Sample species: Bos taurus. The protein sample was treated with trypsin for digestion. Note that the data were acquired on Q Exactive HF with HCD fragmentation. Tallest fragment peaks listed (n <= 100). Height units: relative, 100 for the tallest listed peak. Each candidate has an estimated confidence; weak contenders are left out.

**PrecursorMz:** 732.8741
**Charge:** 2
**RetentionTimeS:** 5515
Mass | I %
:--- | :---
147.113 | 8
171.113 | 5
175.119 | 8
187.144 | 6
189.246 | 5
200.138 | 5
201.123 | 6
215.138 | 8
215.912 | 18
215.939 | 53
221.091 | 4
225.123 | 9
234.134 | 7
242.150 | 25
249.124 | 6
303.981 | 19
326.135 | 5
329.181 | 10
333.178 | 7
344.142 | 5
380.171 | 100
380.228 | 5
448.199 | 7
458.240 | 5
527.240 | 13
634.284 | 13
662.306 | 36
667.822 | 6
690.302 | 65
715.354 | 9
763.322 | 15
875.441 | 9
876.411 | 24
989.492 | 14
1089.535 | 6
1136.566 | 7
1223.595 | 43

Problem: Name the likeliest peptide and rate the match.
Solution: IQSFILEWDEGK
Confidence: confident, 99%
Other possibilities: none close

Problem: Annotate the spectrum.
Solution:
y_1	147.11
y_3	333.18
y_4	448.20
y_5	634.28
y_6	763.32
y_7	876.41
y_8	989.49
y_9	1136.57
y_10	1223.60
b_2	242.15
b_3	329.18
y_11-NH3^2	667.82
b_2-NH3	225.12
b_4-H2O	458.24

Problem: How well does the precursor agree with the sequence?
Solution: That is an error of +2.7 ppm, since the calculated m/z is 732.8721.

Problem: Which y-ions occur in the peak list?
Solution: y1, y3, y4, y5, y6, y7, y8, y9 and y10.

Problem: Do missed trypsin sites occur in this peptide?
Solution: There are none.

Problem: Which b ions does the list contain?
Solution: b2 and b3.